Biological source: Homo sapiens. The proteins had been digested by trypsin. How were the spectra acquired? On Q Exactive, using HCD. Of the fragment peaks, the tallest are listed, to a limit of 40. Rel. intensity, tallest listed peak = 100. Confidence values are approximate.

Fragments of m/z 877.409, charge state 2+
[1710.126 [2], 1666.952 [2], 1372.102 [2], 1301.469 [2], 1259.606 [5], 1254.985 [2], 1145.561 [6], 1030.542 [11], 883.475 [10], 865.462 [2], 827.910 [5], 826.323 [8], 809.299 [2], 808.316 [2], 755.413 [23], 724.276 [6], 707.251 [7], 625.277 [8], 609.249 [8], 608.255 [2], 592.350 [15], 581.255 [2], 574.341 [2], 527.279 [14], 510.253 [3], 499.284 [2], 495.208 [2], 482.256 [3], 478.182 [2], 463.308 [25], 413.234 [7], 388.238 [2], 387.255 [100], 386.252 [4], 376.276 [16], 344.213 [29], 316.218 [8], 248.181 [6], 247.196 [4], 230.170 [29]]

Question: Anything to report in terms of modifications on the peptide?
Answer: Yes - a TMT 6/10/11-plex tag on the N-terminus, trioxidation on C2 and a TMT 6/10/11-plex tag on K10.

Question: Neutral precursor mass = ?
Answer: Taking the proton mass 1.00728 off the m/z and then multiplying by 2 gives 1752.803 Da.

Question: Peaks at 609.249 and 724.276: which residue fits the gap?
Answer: The gap amounts to 115.027; the matching residue is aspartate (D) at residue mass 115.027.

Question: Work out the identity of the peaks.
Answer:
y1 +K[TMT6plex]	376.276
y2 +S	463.308
y3 +E	592.350
y4 +Y	755.413
y5 +Q	883.475
y6 +F	1030.542
y7 +D	1145.561
y8 +N	1259.606
b1 +[TMT6plex]-N	344.213
b2 +C[Trioxidation]	495.208
b3 +N	609.249
b4 +D	724.276
y3-H2O	574.341
y5-H2O	865.462
b2-NH3	478.182
b4-NH3	707.251
a1	316.218
a3	581.255
cleaved tag	230.170

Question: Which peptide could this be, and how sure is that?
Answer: [TMT6plex]-NC[Trioxidation]NDFQYESK[TMT6plex]
Reliability: fairly confident
Runners-up: none in contention